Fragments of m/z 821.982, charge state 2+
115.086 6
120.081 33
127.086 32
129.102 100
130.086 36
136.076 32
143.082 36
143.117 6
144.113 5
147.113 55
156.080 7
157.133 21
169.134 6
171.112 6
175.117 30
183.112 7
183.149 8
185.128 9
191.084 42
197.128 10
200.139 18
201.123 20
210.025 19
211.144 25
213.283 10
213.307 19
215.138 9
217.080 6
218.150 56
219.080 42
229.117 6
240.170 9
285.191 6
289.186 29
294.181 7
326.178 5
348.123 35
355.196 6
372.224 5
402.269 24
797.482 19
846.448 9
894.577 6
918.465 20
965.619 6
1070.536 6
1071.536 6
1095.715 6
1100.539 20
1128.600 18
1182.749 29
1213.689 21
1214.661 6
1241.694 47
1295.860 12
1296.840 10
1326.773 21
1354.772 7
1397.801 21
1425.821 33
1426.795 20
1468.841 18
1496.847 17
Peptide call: SMELSTLRPLILAAK (0.99)
PTMs: none
Formula: C73H131N19O21S
Explained intensity: 66%
Bonds covered: 10 of 14
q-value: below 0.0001
Protein match: non-specific serine/threonine protein kinase (DPMN_004239, A0A9D4MPZ4)
Position in protein: 467-481
Taxon: Dreissena polymorpha
Residues the ladder does not order: S1-M2, T6-R8, P9-L10
What each peak is:
| m/z | ion |
|---|---|
| 147.11 | y1 |
| 218.15 | y2 |
| 289.19 | y3 |
| 402.27 | y4 |
| 1095.72 | y10 |
| 1182.75 | y11 |
| 1295.86 | y12 |
| 219.08 | b2 |
| 348.12 | b3 |
| 918.47 | b8 |
| 1128.60 | b10 |
| 1241.69 | b11 |
| 1354.77 | b12 |
| 1425.82 | b13 |
| 1496.85 | b14 |
| 129.10 | y1-H2O |
| 130.09 | y1-NH3 |
| 200.14 | y2-H2O |
| 201.12 | y2-NH3 |
| 191.08 | a2 |
| 1213.69 | a11 |
| 1326.77 | a12 |
| 115.09 | int. AA-CO |
| 143.08 | int. AA |
| 157.13 | int. LA-CO |
| 183.15 | int. PL-CO |
| 185.13 | int. LA |
| 197.13 | int. TL-H2O |
| 211.14 | int. PL |
| 215.14 | int. TL |

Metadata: The biological source of the sample is Dreissena polymorpha. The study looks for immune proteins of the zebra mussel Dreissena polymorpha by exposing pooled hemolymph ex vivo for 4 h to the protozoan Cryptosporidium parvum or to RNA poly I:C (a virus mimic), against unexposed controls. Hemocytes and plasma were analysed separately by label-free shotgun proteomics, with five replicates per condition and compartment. Cleavage enzyme: trypsin. Tandem mass spectra were obtained on Q Exactive HF.